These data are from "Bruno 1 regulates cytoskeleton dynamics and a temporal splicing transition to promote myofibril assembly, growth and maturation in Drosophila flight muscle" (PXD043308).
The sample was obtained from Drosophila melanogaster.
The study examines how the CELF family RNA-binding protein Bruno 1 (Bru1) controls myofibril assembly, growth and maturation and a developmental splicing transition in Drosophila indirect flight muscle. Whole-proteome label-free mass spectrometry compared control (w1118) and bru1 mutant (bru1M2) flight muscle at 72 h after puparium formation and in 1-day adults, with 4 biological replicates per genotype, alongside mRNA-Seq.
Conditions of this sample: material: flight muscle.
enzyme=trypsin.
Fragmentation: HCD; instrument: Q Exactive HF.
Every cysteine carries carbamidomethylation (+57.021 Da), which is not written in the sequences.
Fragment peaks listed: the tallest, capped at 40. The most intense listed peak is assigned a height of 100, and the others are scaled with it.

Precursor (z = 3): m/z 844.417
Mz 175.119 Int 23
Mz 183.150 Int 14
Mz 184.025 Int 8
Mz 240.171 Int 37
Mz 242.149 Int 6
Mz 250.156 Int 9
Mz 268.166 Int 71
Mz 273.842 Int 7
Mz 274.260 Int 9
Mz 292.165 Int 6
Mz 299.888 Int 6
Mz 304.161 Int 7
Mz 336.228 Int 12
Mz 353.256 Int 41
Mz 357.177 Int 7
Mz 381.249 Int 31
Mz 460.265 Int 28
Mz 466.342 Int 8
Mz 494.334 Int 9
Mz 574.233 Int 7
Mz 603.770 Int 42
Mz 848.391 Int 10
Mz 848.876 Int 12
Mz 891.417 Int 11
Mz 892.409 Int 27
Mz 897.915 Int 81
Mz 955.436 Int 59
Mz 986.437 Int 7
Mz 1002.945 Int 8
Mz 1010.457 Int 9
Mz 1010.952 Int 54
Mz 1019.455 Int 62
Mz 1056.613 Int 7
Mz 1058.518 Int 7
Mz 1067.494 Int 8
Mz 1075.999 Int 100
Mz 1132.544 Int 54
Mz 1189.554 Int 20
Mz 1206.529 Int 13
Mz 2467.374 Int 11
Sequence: GPILLQDVNFLDEMSHFDRER
ID confidence: 99%
Formula: C111H171N31O35S
Matched intensity: 81%
Cleavages seen: 10 of 20
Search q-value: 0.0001
Species: Drosophila melanogaster
Stretches of unproven order: G1-I3, N9-D12, E13-D18
Peak annotations:
Mz 175.119 Int 23 <y1>
Mz 183.150 Int 14 <?>
Mz 184.025 Int 8 <?>
Mz 240.171 Int 37 <a3>
Mz 242.149 Int 6 <int. LQ>
Mz 250.156 Int 9 <b3-H2O>
Mz 268.166 Int 71 <b3>
Mz 273.842 Int 7 <?>
Mz 274.260 Int 9 <?>
Mz 292.165 Int 6 <?>
Mz 299.888 Int 6 <?>
Mz 304.161 Int 7 <y2>
Mz 336.228 Int 12 <?>
Mz 353.256 Int 41 <a4>
Mz 357.177 Int 7 <int. LQD>
Mz 381.249 Int 31 <b4>
Mz 460.265 Int 28 <y3>
Mz 466.342 Int 8 <a5>
Mz 494.334 Int 9 <b5>
Mz 574.233 Int 7 <?>
Mz 603.770 Int 42 <y9++>
Mz 848.391 Int 10 <y13++>
Mz 848.876 Int 12 <?>
Mz 891.417 Int 11 <?>
Mz 892.409 Int 27 <?>
Mz 897.915 Int 81 <y14++>
Mz 955.436 Int 59 <y15++>
Mz 986.437 Int 7 <?>
Mz 1002.945 Int 8 <?>
Mz 1010.457 Int 9 <y16-H2O++>
Mz 1010.952 Int 54 <y16-NH3++>
Mz 1019.455 Int 62 <y16++>
Mz 1056.613 Int 7 <?>
Mz 1058.518 Int 7 <?>
Mz 1067.494 Int 8 <y17-NH3++>
Mz 1075.999 Int 100 <y17++>
Mz 1132.544 Int 54 <y18++>
Mz 1189.554 Int 20 <?>
Mz 1206.529 Int 13 <y9>
Mz 2467.374 Int 11 <?>